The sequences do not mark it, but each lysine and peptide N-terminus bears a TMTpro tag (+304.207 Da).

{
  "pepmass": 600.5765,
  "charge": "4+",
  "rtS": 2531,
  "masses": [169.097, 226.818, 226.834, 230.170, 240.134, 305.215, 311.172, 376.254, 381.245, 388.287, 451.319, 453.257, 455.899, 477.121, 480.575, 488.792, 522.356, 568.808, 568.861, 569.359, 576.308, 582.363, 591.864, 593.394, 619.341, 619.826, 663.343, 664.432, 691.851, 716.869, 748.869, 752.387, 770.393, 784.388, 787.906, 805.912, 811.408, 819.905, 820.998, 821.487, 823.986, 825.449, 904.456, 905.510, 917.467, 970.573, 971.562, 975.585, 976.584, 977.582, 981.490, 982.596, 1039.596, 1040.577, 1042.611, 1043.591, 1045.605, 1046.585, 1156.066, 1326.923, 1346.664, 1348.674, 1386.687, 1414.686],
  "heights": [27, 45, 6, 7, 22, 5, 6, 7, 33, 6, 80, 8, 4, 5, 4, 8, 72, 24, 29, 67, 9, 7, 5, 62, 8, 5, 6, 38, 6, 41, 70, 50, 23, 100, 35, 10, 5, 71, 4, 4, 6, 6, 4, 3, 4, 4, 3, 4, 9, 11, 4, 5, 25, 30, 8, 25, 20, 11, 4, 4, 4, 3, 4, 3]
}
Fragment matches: {"y1 +K": 451.319, "y2 +A": 522.356, "y3 +A": 593.394, "y4 +A": 664.432, "y5++ +P": 381.245, "b5": 905.510, "b5++": 453.257, "b7++ +VM[Oxidation]": 576.308, "b8++ +S": 619.826, "b9++ +S": 663.343, "b10++ +G": 691.851, "b12++ +GG": 748.869, "b13++ +A": 784.388, "b14++ +A": 819.905, "b14-NH3++": 811.408, "AP internal": 169.097, "AAP internal": 240.134, "AAPA internal": 311.172, "intact tag": 305.215}
Sequence: VTREDVM[Oxidation]SSGGGAAPAAAK [near certain]
Elemental formula: C88[13C]14H173N25[15N]4O34S
Monoisotopic mass: 2398.2772 Da
Precursor mass error: -0.1 ppm
Intensity explained: 51%
Bond coverage: 12 of 18
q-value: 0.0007
Residues the ladder does not order: V1-D5, V6-M7

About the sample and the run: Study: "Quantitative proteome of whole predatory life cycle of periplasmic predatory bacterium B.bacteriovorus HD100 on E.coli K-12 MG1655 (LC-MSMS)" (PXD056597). Sampled organism(s): Bdellovibrio bacteriovorus HD100. The sample: strain: HD100 and K-12 MG1655; material: cell pellet; genotype: wild type; medium: Ca/HEPES buffer. The digestion used trypsin. Tandem mass spectra were obtained on Orbitrap Fusion Lumos.